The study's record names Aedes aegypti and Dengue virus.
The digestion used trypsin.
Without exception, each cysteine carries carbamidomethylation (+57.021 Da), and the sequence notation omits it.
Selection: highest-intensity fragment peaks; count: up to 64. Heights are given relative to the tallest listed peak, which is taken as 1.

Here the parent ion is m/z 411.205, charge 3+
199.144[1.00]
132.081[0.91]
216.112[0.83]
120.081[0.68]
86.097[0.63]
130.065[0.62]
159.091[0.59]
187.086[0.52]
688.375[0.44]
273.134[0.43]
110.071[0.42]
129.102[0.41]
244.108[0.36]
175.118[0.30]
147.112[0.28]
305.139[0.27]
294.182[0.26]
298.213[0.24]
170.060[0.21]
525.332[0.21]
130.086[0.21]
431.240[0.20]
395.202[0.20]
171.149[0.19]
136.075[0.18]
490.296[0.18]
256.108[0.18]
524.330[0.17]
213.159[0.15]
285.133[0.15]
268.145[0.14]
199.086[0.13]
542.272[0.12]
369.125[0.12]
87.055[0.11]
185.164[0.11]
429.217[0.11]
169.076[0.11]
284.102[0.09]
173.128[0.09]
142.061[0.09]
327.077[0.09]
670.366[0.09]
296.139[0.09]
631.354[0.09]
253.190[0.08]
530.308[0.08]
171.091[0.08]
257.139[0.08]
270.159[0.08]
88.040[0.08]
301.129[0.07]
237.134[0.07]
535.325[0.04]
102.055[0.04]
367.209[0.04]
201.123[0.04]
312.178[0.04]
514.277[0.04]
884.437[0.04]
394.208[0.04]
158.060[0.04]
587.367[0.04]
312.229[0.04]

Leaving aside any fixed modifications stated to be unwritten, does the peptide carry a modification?
No modifications to list.

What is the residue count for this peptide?
10 amino acid residues.

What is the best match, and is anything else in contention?
#1 GWNWGTVHFK (confidence 0.99)

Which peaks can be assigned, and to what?
* 87.055 = N immonium
* 110.071 = H immonium
* 120.081 = F immonium
* 129.102 = y1-H2O
* 130.086 = y1-NH3
* 147.112 = y1
* 159.091 = W immonium
* 216.112 = a2
* 244.108 = b2
* 294.182 = y2
* 395.202 = internal GTVH
* 429.217 = y7-NH3^2
* 431.240 = y3
* 530.308 = y4
* 631.354 = y5
* 670.366 = y6-H2O
* 688.375 = y6

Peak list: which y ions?
y1, y2, y3, y4, y5 and y6.

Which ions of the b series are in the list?
b2.

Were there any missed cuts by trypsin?
No, none.